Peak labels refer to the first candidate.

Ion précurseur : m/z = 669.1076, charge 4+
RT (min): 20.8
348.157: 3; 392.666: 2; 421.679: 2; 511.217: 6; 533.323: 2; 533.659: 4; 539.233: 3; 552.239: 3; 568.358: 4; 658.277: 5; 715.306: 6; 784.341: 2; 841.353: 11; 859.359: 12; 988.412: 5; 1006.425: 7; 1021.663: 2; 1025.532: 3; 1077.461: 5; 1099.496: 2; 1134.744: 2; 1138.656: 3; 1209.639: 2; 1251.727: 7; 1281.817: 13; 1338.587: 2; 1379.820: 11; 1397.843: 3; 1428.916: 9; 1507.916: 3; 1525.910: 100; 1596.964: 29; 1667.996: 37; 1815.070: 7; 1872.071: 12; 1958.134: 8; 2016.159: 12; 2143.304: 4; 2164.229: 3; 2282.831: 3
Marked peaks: 1021.663 y8 | 1134.744 y9 | 1281.817 y10 | 1525.910 y12 | 1596.964 y13 | 1667.996 y14 | 1815.070 y15 | 1872.071 y16 | 2016.159 y18 | 348.157 b3 | 511.217 b4 | 658.277 b5 | 715.306 b6 | 859.359 b8 | 1006.425 b9 | 1077.461 b10 | 841.353 b8-H2O | 988.412 b9-H2O
Candidate: M[+15.9949]TVYFGSGFAAPFFIVRHQLLKK
How sure: very high, 99%
Modifications: oxidation on M1; Precursor mass error: -10.8 ppm; Explained intensity: 76%; Bonds covered: 12 of 22; Precursor neutral mass: 2672.401 Da

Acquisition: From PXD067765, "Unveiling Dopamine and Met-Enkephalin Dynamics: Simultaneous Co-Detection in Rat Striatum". Sample: Rattus norvegicus. Experimental condition: material: striatal slice releasate; extract: C18 microbead capture. The peptides were not produced by a protease digestion step. The measurements were made on timsTOF Pro 2.